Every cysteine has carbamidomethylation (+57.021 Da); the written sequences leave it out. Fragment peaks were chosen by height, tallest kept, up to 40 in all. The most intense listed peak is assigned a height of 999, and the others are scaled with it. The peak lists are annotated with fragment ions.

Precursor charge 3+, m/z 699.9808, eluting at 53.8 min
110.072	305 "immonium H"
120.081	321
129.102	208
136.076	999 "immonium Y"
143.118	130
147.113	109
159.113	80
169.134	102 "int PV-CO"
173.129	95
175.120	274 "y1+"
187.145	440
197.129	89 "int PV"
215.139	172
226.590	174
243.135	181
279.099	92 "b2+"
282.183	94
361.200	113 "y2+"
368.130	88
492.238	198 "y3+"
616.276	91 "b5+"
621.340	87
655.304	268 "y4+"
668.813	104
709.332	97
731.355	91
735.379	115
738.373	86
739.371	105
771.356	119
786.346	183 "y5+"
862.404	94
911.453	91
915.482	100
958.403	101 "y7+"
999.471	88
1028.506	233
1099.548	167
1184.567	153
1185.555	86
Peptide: YDISHPVVNDGDMYMWR (confidence 99%)
Modified residues: none | Monoisotopic mass: 2096.9084 Da | Error: +5.8 ppm | Explained intensity: 42% | Neutral mass: 2096.921 Da | Order not shown by the fragments: Y1-D2, I3-H5, P6-D10, G11-D12

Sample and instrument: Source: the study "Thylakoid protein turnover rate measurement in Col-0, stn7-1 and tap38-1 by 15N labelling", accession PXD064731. The sample analysed here came from Arabidopsis thaliana. Sample conditions: strain: Col-0; genotype: wild type; treatment: 15N metabolic labelling. Enzyme used for proteolysis: trypsin. Spectra from Orbitrap Exploris 240, fragmentation method HCD.